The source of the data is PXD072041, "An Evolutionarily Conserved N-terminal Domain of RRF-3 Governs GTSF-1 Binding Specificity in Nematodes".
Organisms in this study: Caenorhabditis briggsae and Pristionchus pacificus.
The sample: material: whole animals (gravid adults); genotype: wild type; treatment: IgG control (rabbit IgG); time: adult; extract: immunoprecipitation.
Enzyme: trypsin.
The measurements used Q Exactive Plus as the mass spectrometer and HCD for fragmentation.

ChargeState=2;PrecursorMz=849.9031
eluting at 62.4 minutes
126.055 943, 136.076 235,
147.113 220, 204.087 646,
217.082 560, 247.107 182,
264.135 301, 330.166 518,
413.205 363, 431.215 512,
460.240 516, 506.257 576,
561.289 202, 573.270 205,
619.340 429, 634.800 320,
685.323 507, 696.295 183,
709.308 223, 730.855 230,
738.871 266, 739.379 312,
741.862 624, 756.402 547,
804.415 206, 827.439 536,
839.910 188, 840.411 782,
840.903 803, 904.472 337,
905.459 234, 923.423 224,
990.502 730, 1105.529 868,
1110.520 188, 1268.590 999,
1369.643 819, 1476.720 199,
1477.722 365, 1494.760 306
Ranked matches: {"TDLTYDYAHLGSNTK": "99%"}
Mods: none | Formula: C74H111N19O27 | Monoisotopic mass: 1697.7897 Da | Explained intensity: 61% | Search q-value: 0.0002 | Measured neutral mass: 1697.792 Da | Stretches of unproven order: T1-D2, G11-T14
Peak annotations: imm(Y) (136.076) | y1 (147.113) | b2 (217.082) | b3 (330.166) | b4-H2O (413.205) | b4 (431.215) | y5 (506.257) | y6 (619.340) | y11 2+ (634.800) | y12 2+ (685.323) | b6 (709.308) | y7-NH3 (739.379) | y13 2+ (741.862) | y7 (756.402) | y8 (827.439) | p-H2O 2+ (840.903) | y9 (990.502) | y10 (1105.529) | y11 (1268.590) | y12 (1369.643)